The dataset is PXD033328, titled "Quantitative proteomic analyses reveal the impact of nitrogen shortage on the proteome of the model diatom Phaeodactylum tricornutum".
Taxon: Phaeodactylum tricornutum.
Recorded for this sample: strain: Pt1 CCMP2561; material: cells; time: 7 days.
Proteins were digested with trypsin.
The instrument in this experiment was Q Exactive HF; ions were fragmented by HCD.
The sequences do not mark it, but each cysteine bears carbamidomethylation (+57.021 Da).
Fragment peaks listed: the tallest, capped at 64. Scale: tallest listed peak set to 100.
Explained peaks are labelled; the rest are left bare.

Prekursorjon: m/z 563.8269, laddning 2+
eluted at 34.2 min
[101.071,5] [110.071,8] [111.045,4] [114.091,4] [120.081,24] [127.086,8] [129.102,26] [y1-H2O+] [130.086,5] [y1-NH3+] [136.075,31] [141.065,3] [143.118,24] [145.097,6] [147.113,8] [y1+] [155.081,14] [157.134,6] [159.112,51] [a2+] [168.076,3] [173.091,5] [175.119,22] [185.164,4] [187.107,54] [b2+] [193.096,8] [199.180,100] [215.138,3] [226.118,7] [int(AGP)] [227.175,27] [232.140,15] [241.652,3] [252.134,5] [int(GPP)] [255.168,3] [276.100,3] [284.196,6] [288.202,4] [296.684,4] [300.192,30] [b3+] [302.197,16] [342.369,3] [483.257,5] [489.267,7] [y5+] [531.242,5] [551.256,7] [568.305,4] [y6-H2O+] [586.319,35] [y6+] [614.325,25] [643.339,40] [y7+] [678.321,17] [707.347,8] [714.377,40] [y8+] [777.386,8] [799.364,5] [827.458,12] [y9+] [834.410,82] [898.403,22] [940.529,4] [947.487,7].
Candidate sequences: {"SVLLAGPPSTGK": "confident, 99%"}
PTMs: none; Molecular formula: C50H87N13O16; Precursor error: -0.1 ppm; Intensity explained: 37%; Bond coverage: 7 of 11; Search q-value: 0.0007; Organism: Phaeodactylum tricornutum; Observed mass: 1125.639 Da; Residues the ladder does not order: S1-V2, P8-G11